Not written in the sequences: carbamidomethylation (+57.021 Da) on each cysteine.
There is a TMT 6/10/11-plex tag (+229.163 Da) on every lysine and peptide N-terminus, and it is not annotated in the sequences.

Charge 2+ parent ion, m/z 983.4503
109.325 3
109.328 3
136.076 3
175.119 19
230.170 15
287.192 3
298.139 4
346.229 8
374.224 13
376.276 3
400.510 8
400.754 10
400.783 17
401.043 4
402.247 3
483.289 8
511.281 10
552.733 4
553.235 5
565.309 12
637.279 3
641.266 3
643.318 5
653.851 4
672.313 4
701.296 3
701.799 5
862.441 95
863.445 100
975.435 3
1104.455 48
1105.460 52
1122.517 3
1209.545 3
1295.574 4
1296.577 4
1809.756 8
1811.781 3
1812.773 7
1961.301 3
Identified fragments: 175.119 y1, 402.247 y3, 565.309 y4, 862.441 y7, 1295.574 y12, 287.192 b1, 374.224 b2, 511.281 b3, 1104.455 b9, 552.733 b9 2+, 701.296 b12 2+, 346.229 a2, 483.289 a3, 298.139 PAE internal, 136.076 immonium Y, 230.170 intact tag, 553.235 b9 2+ isotope, 701.799 b12 2+ isotope, 863.445 y7 isotope, 1105.460 b9 isotope, 1296.577 y12 isotope
Best match: GSHCSSSGDPAEYNLR
P(correct): 0.99
Modified residues: only the fixed ones; Formula: C77[13C]4H125N24[15N]O30S; Monoisotopic mass: 1964.8849 Da; Error: +0.6 ppm; Share of listed intensity explained: 81%; Bond coverage: 8 of 15; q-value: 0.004; From protein: Prelamin-A/C (Lmna, P48679); Protein positions: 569-584; Organism: Rattus norvegicus; Residues the ladder does not order: S5-D9, P10-E12, N14-L15

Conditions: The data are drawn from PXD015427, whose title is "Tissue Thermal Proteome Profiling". The sample originates from Rattus norvegicus. Proteins were digested with trypsin. These are HCD spectra acquired on Q Exactive.